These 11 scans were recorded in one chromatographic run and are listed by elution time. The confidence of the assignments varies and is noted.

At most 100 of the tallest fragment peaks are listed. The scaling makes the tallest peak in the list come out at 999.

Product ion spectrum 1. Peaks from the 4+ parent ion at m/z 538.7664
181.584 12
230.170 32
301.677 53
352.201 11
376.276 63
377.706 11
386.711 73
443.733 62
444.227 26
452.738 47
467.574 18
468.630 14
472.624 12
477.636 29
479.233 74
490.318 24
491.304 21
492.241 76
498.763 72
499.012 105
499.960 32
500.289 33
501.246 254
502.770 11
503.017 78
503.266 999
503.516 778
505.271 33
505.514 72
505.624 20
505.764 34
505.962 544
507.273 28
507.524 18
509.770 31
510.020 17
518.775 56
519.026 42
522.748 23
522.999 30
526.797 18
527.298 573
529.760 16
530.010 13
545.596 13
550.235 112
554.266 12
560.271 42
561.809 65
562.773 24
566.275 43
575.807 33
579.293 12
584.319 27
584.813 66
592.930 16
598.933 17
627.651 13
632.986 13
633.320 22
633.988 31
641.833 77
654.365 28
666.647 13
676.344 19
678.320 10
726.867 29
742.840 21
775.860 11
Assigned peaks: 230.170 = cleaved tag, 301.677 = b3 2+, 352.201 = b4 2+, 376.276 = y1, 386.711 = b5-H3PO4 2+, 443.733 = b6-H3PO4 2+, 491.304 = y2, 501.246 = b7-H3PO4 2+, 527.298 = y7 2+, 529.760 = b8-H3PO4 2+, 550.235 = b7 2+, 575.807 = y8-H2O 2+, 579.293 = b9-H3PO4 2+, 584.813 = y8 2+, 592.930 = b13 3+, 633.320 = y9-NH3 2+, 641.833 = y9 2+, 654.365 = y3, 676.344 = y10-H3PO4 2+, 726.867 = y11-H3PO4 2+, 775.860 = y11 2+
Possible identities:
1) [TMT6plex]-TRDTS[Phospho]NN[Deamidated]GVSRYDK[TMT6plex], probability 0.60
2) anything else, probability 0.40

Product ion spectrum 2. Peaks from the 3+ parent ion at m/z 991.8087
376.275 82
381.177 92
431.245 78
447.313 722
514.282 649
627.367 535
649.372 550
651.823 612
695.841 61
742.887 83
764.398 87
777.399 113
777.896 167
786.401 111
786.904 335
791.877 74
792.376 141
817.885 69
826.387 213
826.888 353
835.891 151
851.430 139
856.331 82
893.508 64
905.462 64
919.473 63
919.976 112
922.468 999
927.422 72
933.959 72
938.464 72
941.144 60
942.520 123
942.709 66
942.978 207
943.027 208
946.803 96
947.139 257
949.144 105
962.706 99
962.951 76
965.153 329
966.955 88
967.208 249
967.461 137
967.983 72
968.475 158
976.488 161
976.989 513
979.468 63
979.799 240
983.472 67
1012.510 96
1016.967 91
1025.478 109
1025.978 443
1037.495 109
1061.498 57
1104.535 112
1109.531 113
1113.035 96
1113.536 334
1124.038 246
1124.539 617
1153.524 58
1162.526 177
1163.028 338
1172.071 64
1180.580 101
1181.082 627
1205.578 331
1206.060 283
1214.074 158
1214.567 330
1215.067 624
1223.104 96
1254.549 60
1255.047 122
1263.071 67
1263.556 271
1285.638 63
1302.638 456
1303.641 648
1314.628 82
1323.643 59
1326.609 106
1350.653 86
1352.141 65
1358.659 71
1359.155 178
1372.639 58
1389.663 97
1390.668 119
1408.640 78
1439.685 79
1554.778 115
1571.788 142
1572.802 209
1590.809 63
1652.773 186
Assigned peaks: 376.275 = y1, 381.177 = int(PPAD), 431.245 = b2, 447.313 = y2, 514.282 = b3-H3PO4, 627.367 = b4-H3PO4, 649.372 = y4, 651.823 = y11 2+, 742.887 = b13-H3PO4 2+, 764.398 = y5, 786.401 = b14-H3PO4 2+, 786.904 = b14-H3PO4 2+ 13C, 791.877 = b13 2+, 792.376 = b13 2+ 13C, 826.387 = b14-H2O 2+, 826.888 = b14-H2O 2+ 13C, 851.430 = y6, 922.468 = y7, 976.488 = b18-H3PO4 2+, 976.989 = b18-H3PO4 2+ 13C, 1016.967 = b18-NH3 2+, 1025.478 = b18 2+, 1025.978 = b18 2+ 13C, 1037.495 = y8, 1113.035 = b21-H3PO4 2+, 1113.536 = b21-H3PO4 2+ 13C, 1124.038 = y21 2+, 1124.539 = y21 2+ 13C, 1172.071 = y22-NH3 2+, 1180.580 = y22 2+, 1181.082 = y22 2+ 13C, 1205.578 = y10, 1214.074 = b23-H3PO4 2+, 1214.567 = b23-H3PO4 2+ 13C, 1215.067 = b23-H3PO4 2+ 13C2, 1254.549 = b23-NH3 2+, 1255.047 = b23-NH3 2+ 13C, 1302.638 = y11, 1303.641 = y11 13C, 1372.639 = y12-NH3, 1389.663 = y12, 1390.668 = y12 13C, 1571.788 = b14-H3PO4, 1572.802 = b14-H3PO4 13C
Possible identities:
1) [TMT6plex]-SNT[Phospho]LPRSNTSSGASPPADASDSDAK[TMT6plex] with an M+2 precursor, probability 0.90
2) [TMT6plex]-S[Phospho]NTLPRSNTSSGASPPADASDSDAK[TMT6plex] with an M+2 precursor, probability 0.05
The peaks do not settle the modification site.
Modifications: a TMT 6/10/11-plex tag on the N-terminus, phosphorylation on T3 and a TMT 6/10/11-plex tag on K25 | Protein match: Merozoite surface protein 1 (MSP1, Q8I0U8)

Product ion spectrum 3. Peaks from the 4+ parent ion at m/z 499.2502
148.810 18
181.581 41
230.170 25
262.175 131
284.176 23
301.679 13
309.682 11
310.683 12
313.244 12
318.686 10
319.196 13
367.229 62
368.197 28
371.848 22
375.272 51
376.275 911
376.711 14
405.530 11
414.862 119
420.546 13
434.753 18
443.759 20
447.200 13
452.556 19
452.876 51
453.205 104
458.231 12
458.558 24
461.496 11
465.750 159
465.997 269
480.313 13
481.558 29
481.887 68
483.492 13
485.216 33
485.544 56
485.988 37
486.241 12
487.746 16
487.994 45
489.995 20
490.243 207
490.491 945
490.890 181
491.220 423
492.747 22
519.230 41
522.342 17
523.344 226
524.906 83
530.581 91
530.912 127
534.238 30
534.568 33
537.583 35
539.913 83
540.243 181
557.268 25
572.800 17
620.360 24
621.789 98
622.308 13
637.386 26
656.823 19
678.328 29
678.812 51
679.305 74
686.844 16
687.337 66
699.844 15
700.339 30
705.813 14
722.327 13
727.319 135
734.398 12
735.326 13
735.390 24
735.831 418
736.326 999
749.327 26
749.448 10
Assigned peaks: 230.170 = cleaved tag, 262.175 = y2 2+, 284.176 = b3 2+, 310.683 = y3-NH3 2+, 318.686 = b4-H3PO4 2+, 319.196 = y3 2+, 367.229 = b1, 368.197 = y4-NH3 2+, 371.848 = b7 3+, 376.275 = y1, 376.711 = y4 2+, 414.862 = b8 3+, 443.759 = b6-H3PO4 2+, 453.205 = b9 3+, 480.313 = b2, 491.220 = b10 3+, 492.747 = b6 2+, 523.344 = y2, 540.243 = b11 3+, 557.268 = b7 2+, 572.800 = b8-H3PO4 2+, 620.360 = y3-NH3, 621.789 = b8 2+, 622.308 = y8-NH3 2+, 637.386 = y3, 679.305 = b9 2+, 687.337 = b10-H3PO4 2+, 705.813 = y9-NH3 2+, 727.319 = b10-H2O 2+, 734.398 = y4-H2O, 735.390 = y4-NH3, 736.326 = b10 2+, 749.327 = y10-NH3 2+, 749.448 = b5-H3PO4
Possible identities:
1) [TMT6plex]-HISS[Phospho]IHEEN[Deamidated]NFK[TMT6plex], probability 0.85
2) [TMT6plex]-HISS[Phospho]IHEENN[Deamidated]FK[TMT6plex], probability 0.05
Modifications: a TMT 6/10/11-plex tag on the N-terminus, phosphorylation on S4, deamidation on N9 and a TMT 6/10/11-plex tag on K12 | Protein match: Coronin (PF3D7_1251200, Q8I4S2)

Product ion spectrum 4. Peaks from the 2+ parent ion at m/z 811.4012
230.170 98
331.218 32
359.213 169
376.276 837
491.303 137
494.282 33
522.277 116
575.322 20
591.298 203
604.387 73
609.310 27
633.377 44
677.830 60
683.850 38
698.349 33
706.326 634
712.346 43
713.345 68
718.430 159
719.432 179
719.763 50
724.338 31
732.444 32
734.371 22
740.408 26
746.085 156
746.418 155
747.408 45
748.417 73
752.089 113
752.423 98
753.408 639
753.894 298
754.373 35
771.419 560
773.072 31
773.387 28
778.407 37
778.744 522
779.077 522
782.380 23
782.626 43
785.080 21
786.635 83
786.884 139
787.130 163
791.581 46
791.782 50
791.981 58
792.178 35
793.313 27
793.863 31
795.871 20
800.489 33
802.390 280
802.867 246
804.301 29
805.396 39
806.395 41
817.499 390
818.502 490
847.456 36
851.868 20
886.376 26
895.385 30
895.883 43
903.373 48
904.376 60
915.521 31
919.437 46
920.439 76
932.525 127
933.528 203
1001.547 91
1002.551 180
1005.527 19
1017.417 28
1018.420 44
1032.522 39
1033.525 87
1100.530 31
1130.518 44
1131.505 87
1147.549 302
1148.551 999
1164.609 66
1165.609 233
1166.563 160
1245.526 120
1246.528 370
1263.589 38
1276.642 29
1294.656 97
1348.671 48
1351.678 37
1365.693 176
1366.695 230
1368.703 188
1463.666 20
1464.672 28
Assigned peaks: 230.170 = cleaved tag, 331.218 = a1, 359.213 = b1, 376.276 = y1, 491.303 = y2, 494.282 = a2, 522.277 = b2, 591.298 = b3-H3PO4, 604.387 = y3, 706.326 = b4-H3PO4, 718.430 = y4, 719.432 = y4 13C, 802.390 = precursor-NH3 2+, 804.301 = b4, 805.396 = b5-H3PO4, 806.395 = b5-H3PO4 13C, 817.499 = y5, 818.502 = y5 13C, 903.373 = b5, 904.376 = b5 13C, 919.437 = b6-H3PO4, 920.439 = b6-H3PO4 13C, 932.525 = y6, 933.528 = y6 13C, 1001.547 = y7-H3PO4, 1002.551 = y7-H3PO4 13C, 1017.417 = b6, 1018.420 = b6 13C, 1032.522 = b7-H3PO4, 1033.525 = b7-H3PO4 13C, 1147.549 = b8-H3PO4, 1148.551 = b8-H3PO4 13C, 1164.609 = y8-H3PO4, 1165.609 = y8-H3PO4 13C, 1245.526 = b8, 1246.528 = b8 13C
Possible identities:
1) [TMT6plex]-EYS[Phospho]DVNIDK[TMT6plex] with an M+1 precursor, probability 0.99
Modifications: a TMT 6/10/11-plex tag on the N-terminus, phosphorylation on S3 and a TMT 6/10/11-plex tag on K9 | Protein match: Uncharacterized protein (PF3D7_1021700, Q8IJI6)

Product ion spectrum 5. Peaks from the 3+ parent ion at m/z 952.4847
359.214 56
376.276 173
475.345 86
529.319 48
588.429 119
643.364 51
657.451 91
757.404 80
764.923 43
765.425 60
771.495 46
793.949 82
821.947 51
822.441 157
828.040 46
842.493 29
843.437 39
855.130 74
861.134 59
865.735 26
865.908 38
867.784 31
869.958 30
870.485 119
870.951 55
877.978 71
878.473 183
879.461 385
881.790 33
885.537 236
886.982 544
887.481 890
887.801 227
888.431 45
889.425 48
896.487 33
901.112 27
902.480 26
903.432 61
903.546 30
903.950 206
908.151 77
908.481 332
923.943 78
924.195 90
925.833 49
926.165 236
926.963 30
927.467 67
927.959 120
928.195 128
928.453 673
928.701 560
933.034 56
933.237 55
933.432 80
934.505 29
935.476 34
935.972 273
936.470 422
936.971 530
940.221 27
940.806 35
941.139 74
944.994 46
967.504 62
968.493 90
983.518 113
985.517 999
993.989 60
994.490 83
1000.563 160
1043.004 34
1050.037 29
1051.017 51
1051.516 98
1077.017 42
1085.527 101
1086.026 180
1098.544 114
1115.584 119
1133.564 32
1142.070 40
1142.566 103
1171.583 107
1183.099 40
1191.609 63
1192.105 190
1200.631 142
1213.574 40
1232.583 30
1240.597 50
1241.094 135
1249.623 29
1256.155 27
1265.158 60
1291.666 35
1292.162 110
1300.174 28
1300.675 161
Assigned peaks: 359.214 = b1, 376.276 = y1, 475.345 = y2, 529.319 = b3, 588.429 = y3, 643.364 = b4, 657.451 = y4-H3PO4, 757.404 = b5, 764.923 = b10 2+, 765.425 = b10 2+ 13C, 771.495 = y5-H3PO4, 793.949 = y10-H3PO4 2+, 821.947 = b11 2+, 842.493 = a6, 870.485 = b6, 870.951 = b12-NH3 2+, 879.461 = b12 2+, 885.537 = y6-H3PO4, 886.982 = y12-H3PO4 2+, 887.481 = y12-H3PO4 2+ 13C, 926.963 = y12-H2O 2+, 927.467 = y12-NH3 2+, 927.959 = b13-H2O 2+, 928.453 = b13-NH3 2+, 935.972 = y12 2+, 936.470 = y12 2+ 13C, 936.971 = b13 2+, 967.504 = b7-H2O, 968.493 = b7-NH3, 983.518 = y6, 985.517 = b7, 993.989 = b14 2+, 994.490 = b14 2+ 13C, 1000.563 = y7-H3PO4, 1050.037 = y14 2+, 1051.017 = b15 2+, 1051.516 = b15 2+ 13C, 1085.527 = b16-H3PO4 2+, 1086.026 = b16-H3PO4 2+ 13C, 1098.544 = y7, 1115.584 = y8-H3PO4, 1142.070 = b17-H3PO4 2+, 1142.566 = b17-H3PO4 2+ 13C, 1171.583 = b9, 1191.609 = b18-H3PO4 2+, 1213.574 = y8, 1240.597 = b18 2+, 1241.094 = b18 2+ 13C
Possible identities:
1) [TMT6plex]-EGLNNIN[Deamidated]GEK[TMT6plex]NDDNNS[Phospho]IVK[TMT6plex], probability 0.90
Modifications: a TMT 6/10/11-plex tag on the N-terminus, deamidation on N7, a TMT 6/10/11-plex tag on K10, phosphorylation on S16 and a TMT 6/10/11-plex tag on K19 | Protein match: P-type sodium-transporting ATPase4 (ATP4, A0A143ZZK9)

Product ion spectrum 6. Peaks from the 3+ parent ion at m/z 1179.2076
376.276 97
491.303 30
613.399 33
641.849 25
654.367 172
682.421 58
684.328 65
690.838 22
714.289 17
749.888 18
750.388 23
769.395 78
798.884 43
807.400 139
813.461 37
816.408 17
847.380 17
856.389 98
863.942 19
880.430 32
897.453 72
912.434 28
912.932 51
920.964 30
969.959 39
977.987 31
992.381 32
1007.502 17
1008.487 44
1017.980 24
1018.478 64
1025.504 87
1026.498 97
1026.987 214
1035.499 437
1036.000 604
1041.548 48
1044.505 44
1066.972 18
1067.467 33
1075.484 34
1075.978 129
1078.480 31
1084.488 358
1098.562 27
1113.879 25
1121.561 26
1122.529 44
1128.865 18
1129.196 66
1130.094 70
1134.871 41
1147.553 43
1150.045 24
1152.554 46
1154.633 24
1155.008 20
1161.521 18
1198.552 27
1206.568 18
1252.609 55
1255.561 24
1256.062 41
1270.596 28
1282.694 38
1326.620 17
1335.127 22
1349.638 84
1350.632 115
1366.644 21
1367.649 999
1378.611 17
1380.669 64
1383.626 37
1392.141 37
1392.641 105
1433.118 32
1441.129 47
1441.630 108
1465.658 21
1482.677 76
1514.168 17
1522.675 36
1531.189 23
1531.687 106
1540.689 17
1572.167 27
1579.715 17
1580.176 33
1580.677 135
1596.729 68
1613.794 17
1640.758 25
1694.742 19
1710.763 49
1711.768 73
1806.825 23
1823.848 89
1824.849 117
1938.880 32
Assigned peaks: 376.276 = y1, 491.303 = y2, 613.399 = b3, 641.849 = b9-H3PO4 2+, 654.367 = y3, 682.421 = b4-H3PO4, 684.328 = y9 2+, 690.838 = b9 2+, 714.289 = int(PMNQQD), 749.888 = b11-H3PO4 2+, 750.388 = b11-H3PO4 2+ 13C, 769.395 = y4, 807.400 = b12-H3PO4 2+, 813.461 = b5-H3PO4, 847.380 = b12-H2O 2+, 856.389 = b12 2+, 863.942 = b13-H3PO4 2+, 880.430 = y5-NH3, 897.453 = y5, 912.434 = y13 2+, 912.932 = b13 2+, 920.964 = b14-H3PO4 2+, 969.959 = b14 2+, 977.987 = b15-H3PO4 2+, 1007.502 = y6-H2O, 1008.487 = y6-NH3, 1025.504 = y6, 1035.499 = b16-H3PO4 2+, 1036.000 = b16-H3PO4 2+ 13C, 1041.548 = b7-H3PO4, 1075.484 = b16-H2O 2+, 1075.978 = b16-NH3 2+, 1084.488 = b16 2+, 1122.529 = y7-NH3, 1154.633 = b8-H3PO4, 1206.568 = b19-H3PO4 2+, 1252.609 = b8, 1255.561 = b19 2+, 1256.062 = b19 2+ 13C, 1270.596 = y8, 1282.694 = b9-H3PO4, 1349.638 = y9-H2O, 1350.632 = y9-NH3, 1367.649 = y9, 1380.669 = b9, 1383.626 = b21 2+, 1392.141 = b22-H3PO4 2+, 1392.641 = b22-H3PO4 2+ 13C, 1441.129 = b22 2+, 1441.630 = b22 2+ 13C, 1465.658 = y10-NH3, 1482.677 = y10, 1531.189 = b24-H3PO4 2+, 1531.687 = b24-H3PO4 2+ 13C, 1579.715 = b11-NH3, 1580.176 = b24 2+, 1580.677 = b24 2+ 13C, 1613.794 = b12-H3PO4, 1694.742 = b12-NH3, 1710.763 = y12, 1711.768 = b12, 1823.848 = y13, 1824.849 = b13
Possible identities:
1) [TMT6plex]-RINS[Phospho]MNNLQSEDLNNDPMNQQDYDK[TMT6plex] with an M+1 precursor, probability 0.99
Modifications: a TMT 6/10/11-plex tag on the N-terminus, phosphorylation on S4 and a TMT 6/10/11-plex tag on K25 | Protein match: J domain-containing protein (PF3D7_1142100, Q8IHU4)

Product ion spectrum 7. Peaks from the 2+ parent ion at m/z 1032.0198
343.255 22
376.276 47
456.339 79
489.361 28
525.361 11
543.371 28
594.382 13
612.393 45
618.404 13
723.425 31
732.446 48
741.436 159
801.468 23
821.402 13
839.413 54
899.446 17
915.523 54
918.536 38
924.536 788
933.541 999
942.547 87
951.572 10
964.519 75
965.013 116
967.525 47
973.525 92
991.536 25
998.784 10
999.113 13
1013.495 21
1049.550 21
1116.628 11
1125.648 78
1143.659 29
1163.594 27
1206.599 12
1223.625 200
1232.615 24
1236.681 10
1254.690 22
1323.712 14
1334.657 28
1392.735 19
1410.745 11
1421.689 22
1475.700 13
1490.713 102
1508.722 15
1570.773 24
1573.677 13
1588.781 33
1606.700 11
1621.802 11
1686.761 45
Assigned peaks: 343.255 = b1, 376.276 = y1, 456.339 = b2, 489.361 = y2, 525.361 = b3-H2O, 543.371 = b3, 612.393 = b4-H3PO4, 618.404 = y3, 732.446 = y4, 741.436 = b5-H3PO4, 801.468 = y5-H3PO4, 821.402 = b5-H2O, 839.413 = b5, 899.446 = y5, 951.572 = b7-H3PO4, 1013.495 = y6, 1049.550 = b7, 1125.648 = y8-H3PO4, 1163.594 = b8, 1206.599 = y8-NH3, 1223.625 = y8, 1232.615 = b9-H3PO4, 1254.690 = y9-H3PO4, 1334.657 = y9-H2O, 1421.689 = y10-H3PO4, 1475.700 = b11-H3PO4, 1508.722 = y11-H3PO4, 1573.677 = b11, 1588.781 = b12-H3PO4, 1606.700 = y11, 1621.802 = y12-H3PO4, 1686.761 = b12
Possible identities:
1) [TMT6plex]-LLSS[Phospho]EPINS[Phospho]NEIK[TMT6plex] with an M+1 precursor, probability 0.95
Modifications: a TMT 6/10/11-plex tag on the N-terminus, phosphorylation on S4, phosphorylation on S9 and a TMT 6/10/11-plex tag on K13 | Protein match: Uncharacterized protein (PF3D7_0609700, C6KSU4)

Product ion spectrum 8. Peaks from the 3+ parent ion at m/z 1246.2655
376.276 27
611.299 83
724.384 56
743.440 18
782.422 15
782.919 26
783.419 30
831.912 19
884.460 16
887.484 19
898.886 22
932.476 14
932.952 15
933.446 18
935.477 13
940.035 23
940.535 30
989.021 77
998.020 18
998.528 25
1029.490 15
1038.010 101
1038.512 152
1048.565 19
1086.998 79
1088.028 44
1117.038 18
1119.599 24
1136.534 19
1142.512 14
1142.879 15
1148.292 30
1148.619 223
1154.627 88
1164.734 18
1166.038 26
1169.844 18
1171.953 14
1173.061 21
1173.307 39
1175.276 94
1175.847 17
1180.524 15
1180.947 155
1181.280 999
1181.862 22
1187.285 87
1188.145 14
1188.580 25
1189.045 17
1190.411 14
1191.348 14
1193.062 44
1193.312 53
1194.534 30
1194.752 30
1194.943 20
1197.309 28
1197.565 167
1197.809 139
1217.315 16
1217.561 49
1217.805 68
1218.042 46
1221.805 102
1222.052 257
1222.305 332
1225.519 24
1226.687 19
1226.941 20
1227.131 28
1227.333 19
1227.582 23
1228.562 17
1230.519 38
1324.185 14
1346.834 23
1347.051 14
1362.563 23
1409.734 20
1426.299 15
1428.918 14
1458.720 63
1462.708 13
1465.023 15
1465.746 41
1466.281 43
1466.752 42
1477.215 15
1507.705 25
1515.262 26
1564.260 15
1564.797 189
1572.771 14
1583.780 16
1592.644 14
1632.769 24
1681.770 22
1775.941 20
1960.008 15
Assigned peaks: 376.276 = y1, 611.299 = b3, 724.384 = b4, 831.912 = y9-H2O 2+, 935.477 = b6, 1038.010 = y13-H3PO4 2+, 1038.512 = y13-H3PO4 2+ 13C, 1048.565 = b7, 1086.998 = y13 2+, 1119.599 = b8, 1136.534 = y14 2+, 1564.797 = b12
Possible identities:
1) [TMT6plex]-HEDIPNIASC[Carbamidomethyl]VVPLS[Phospho]DES[Phospho]LK[TMT6plex]ES[Phospho]LEK[TMT6plex], probability 0.45
2) anything else, probability 0.55

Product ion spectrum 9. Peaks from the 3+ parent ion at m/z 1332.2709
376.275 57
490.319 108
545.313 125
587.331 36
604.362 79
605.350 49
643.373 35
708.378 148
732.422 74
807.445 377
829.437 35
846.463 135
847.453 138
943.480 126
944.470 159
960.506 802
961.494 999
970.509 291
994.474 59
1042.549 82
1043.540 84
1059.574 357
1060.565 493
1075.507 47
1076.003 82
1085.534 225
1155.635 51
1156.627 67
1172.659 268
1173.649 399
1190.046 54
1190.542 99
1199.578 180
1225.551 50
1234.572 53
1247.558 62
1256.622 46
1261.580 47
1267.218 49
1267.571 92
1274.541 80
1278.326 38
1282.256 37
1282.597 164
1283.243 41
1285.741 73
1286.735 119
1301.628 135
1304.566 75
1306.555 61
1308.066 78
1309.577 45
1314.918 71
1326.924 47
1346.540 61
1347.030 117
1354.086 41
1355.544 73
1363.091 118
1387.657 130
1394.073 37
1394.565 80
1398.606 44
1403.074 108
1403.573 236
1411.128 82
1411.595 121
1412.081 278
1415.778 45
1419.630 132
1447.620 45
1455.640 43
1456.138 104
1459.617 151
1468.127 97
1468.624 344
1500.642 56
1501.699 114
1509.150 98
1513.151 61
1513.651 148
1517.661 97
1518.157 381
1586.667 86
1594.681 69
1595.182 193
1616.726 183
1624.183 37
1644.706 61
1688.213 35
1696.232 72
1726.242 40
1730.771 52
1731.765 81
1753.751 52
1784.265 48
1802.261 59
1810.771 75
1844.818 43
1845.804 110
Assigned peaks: 376.275 = y1, 490.319 = y2, 545.313 = b3, 587.331 = y3-NH3, 604.362 = y3, 643.373 = y9 2+, 708.378 = b4, 732.422 = y4, 807.445 = b5, 829.437 = y5-NH3, 846.463 = y5, 943.480 = y6-NH3, 960.506 = y6, 970.509 = b6, 1042.549 = y7-NH3, 1059.574 = y7, 1075.507 = y15 2+, 1076.003 = y15 2+ 13C, 1085.534 = b7, 1155.635 = y8-NH3, 1172.659 = y8, 1190.046 = y17 2+, 1190.542 = y17 2+ 13C, 1199.578 = b8, 1247.558 = y18 2+, 1285.741 = y9, 1304.566 = y19 2+, 1387.657 = b10, 1398.606 = y21 2+, 1455.640 = y22 2+, 1456.138 = y22 2+ 13C, 1501.699 = b11, 1513.151 = y23 2+, 1513.651 = y23 2+ 13C, 1594.681 = y24 2+, 1595.182 = y24 2+ 13C, 1616.726 = b12, 1730.771 = b13, 1731.765 = b13 13C, 1845.804 = b14
Possible identities:
1) [TMT6plex]-SIDYVYDNTSNDNN[Deamidated]YFT[Phospho]DEELLVNNQNNK[TMT6plex], probability 0.60
2) [TMT6plex]-SIDYVYDNTSNDN[Deamidated]NYFT[Phospho]DEELLVNNQNNK[TMT6plex], probability 0.25
Protein match: Adenylyl cyclase beta (PF3D7_0802600, C0H4R1)

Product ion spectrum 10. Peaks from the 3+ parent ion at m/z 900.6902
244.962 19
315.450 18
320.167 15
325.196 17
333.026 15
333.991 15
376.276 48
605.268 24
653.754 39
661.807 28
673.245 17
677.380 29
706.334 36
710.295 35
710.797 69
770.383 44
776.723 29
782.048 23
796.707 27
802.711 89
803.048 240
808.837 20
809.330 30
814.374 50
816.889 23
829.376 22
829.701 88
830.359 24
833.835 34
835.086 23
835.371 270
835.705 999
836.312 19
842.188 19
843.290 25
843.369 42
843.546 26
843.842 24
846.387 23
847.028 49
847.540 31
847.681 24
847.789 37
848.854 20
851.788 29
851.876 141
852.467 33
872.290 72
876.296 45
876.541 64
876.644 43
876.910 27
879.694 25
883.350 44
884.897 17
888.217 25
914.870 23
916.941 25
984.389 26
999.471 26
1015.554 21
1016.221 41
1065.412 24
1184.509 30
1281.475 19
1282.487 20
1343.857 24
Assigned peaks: 376.276 = y1, 653.754 = b8 2+, 706.334 = y3, 710.295 = b9 2+, 808.837 = b11-H3PO4 2+, 836.312 = b4, 1281.475 = y7, 1282.487 = y7 13C
Possible identities:
1) [TMT6plex]-SM[Oxidation]EY[Phospho]FHADIS[Phospho]QIS[Phospho]S[Phospho]YK[TMT6plex], probability 0.25
2) [TMT6plex]-S[Phospho]M[Oxidation]EYFHADIS[Phospho]QIS[Phospho]S[Phospho]YK[TMT6plex], probability 0.20
3) anything else, probability 0.55
The peaks do not settle the modification site.

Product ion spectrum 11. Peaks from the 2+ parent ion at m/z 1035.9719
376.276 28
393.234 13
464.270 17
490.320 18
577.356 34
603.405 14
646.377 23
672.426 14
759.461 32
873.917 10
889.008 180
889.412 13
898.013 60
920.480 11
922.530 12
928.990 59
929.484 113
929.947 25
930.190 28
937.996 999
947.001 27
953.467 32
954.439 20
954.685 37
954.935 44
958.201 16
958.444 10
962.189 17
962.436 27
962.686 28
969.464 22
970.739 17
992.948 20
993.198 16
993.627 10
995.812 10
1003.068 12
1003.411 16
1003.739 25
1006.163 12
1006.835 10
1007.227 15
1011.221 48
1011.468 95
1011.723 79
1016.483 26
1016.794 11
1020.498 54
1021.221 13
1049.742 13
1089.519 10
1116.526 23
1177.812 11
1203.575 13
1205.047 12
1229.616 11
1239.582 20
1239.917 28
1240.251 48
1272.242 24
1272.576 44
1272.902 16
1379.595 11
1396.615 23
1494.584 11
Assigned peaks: 376.276 = y1, 393.234 = b1, 464.270 = b2, 490.320 = y2, 577.356 = b3, 603.405 = y3, 646.377 = b4-H3PO4, 672.426 = y4-H3PO4, 759.461 = b5-H3PO4, 922.530 = b6-H3PO4, 953.467 = y6-H3PO4, 1020.498 = b6, 1089.519 = b7-H3PO4, 1116.526 = y7-H3PO4, 1203.575 = b8-H3PO4, 1229.616 = y8-H3PO4, 1396.615 = y9-H3PO4, 1494.584 = y9
Possible identities:
1) [TMT6plex]-YALS[Phospho]LYS[Phospho]NS[Phospho]LNK[TMT6plex], probability 0.90
Modifications: a TMT 6/10/11-plex tag on the N-terminus, phosphorylation on S4, phosphorylation on S7, phosphorylation on S9 and a TMT 6/10/11-plex tag on K12 | Protein match: Bifunctional glucose-6-phosphate 1-dehydrogenase/6-phosphogluconolactonase (GluPho, Q8IKU0)

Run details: Species sampled: Plasmodium falciparum 3D7. Digestion: trypsin. For these measurements the instrument was Orbitrap Eclipse and fragmentation was done by CID.